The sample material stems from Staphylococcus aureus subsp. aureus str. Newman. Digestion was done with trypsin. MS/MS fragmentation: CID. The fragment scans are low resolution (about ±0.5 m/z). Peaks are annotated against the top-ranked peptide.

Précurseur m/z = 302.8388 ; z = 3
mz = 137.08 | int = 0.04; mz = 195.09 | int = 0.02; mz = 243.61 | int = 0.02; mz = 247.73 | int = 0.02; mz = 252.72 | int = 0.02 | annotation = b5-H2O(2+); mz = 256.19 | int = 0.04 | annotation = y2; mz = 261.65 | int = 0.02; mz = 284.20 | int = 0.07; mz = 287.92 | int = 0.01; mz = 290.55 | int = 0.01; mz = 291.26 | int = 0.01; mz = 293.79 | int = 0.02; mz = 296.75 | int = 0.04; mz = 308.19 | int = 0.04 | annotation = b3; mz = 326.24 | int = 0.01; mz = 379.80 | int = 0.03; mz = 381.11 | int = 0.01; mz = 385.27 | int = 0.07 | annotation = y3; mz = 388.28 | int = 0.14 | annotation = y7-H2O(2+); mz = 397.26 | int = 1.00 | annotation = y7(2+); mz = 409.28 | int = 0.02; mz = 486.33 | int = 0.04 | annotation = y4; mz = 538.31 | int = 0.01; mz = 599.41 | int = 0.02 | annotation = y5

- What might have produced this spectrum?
  - IGHITEAR[+10.0083] (almost certain, 99%)

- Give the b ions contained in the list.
  b3.